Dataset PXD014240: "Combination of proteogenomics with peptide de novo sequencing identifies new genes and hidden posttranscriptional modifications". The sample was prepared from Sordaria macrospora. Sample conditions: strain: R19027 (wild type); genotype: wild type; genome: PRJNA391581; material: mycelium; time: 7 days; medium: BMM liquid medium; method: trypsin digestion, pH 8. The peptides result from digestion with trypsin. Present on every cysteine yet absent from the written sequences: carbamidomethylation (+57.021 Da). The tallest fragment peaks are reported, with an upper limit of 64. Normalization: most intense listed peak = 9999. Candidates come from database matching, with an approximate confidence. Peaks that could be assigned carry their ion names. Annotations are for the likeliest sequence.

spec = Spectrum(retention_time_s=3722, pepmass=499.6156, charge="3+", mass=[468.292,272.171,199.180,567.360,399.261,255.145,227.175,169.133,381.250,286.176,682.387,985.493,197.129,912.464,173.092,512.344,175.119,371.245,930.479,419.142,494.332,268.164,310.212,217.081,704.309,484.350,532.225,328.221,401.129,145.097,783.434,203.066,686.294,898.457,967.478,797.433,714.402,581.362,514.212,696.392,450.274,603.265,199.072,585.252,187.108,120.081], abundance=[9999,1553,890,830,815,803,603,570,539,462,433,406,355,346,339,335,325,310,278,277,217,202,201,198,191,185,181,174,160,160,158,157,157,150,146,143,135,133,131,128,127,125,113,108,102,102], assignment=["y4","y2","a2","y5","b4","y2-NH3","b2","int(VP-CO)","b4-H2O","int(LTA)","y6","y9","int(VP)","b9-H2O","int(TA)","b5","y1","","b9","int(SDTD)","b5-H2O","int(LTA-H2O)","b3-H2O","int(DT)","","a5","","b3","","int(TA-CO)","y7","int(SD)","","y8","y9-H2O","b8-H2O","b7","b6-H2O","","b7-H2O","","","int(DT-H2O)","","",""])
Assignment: ILTALSDTDVPVPR
P(correct): 0.99
Precursor mass error: +0.2 ppm
Bonds covered: 11 of 13
Protein match: Aminoglycoside phosphotransferase domain-containing protein (SMACR_00446, A0A8S8ZSL1)
Protein's organism: Sordaria macrospora
Observed mass: 1495.825 Da